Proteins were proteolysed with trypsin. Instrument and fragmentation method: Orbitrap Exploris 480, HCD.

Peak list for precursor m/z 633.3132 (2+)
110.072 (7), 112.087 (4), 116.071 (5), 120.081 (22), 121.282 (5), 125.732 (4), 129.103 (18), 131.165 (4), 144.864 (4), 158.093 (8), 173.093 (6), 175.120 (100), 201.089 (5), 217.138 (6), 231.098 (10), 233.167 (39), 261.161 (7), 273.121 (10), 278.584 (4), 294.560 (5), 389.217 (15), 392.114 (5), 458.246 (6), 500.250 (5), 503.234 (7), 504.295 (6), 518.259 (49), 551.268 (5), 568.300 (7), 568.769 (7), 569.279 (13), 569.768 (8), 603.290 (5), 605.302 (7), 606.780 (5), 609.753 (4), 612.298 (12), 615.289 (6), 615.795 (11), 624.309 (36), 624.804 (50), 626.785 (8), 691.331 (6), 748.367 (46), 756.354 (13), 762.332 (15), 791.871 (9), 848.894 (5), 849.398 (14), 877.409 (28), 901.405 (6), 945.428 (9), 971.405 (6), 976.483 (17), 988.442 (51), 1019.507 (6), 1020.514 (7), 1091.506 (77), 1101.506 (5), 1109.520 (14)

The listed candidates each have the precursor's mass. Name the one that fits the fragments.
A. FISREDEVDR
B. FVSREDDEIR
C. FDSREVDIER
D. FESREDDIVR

A, i.e. FISREDEVDR.

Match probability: 99%
Interpreted peaks:
175.120 → y1
1091.506 → b9
988.442 → y8-NH3
624.804 → precursor-NH3++
518.259 → y4
748.367 → b6
233.167 → a2
624.309 → precursor-H2O++
877.409 → b7
120.081 → Imm-F
976.483 → b8
762.332 → y6
389.217 → y3
273.121 → y2-NH3
158.093 → y1-NH3
503.234 → y8++
261.161 → b2
901.405 → y7-NH3
504.295 → b4
500.250 → y4-H2O
551.268 → y9-NH3++
112.087 → Imm-R-NH3